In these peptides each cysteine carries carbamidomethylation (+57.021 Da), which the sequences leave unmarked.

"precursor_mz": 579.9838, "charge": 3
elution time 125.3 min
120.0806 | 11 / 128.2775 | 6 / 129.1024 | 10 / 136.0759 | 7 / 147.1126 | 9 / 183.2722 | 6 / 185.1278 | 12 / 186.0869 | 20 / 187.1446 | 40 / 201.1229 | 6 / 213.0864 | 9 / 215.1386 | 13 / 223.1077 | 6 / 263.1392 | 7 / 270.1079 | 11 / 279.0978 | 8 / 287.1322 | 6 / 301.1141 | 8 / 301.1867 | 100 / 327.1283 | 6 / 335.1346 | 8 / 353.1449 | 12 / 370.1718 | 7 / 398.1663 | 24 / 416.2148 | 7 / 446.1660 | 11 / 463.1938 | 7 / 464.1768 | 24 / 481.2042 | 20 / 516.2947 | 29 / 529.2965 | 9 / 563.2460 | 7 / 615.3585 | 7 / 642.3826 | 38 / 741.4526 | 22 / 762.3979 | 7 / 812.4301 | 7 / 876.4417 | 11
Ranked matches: {"TLASAGGPDNLVLLDPGK": 0.90}
Mass error: -0.7 ppm
Intensity explained: 57%
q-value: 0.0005
Residues whose order the peaks leave open: T1-L2, A3-L11, P16-G17
Annotation: 129.10 (y_1-H2O+), 147.11 (y_1+), 185.13 (int(LA)), 186.09 (int(AGG)), 187.14 (a_2+), 213.09 (int(PD)), 215.14 (b_2+), 270.11 (int(GPD)), 287.13 (int(ASAG)), 301.19 (y_3+), 327.13 (int(PDN)), 416.21 (y_4+), 529.30 (y_5+), 642.38 (y_6+), 741.45 (y_7+), 762.40 (y_16++)

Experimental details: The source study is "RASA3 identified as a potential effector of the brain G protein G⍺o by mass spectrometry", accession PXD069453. The sample comes from Mus musculus. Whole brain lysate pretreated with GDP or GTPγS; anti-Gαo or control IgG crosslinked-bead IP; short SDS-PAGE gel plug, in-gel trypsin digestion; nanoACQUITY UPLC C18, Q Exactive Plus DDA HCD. Sample conditions: material: whole brain lysate immunoprecipitate; treatment: control IgG IP; extract: gel plug in-gel tryptic digest. Proteins were proteolysed with trypsin. Acquired on Q Exactive Plus.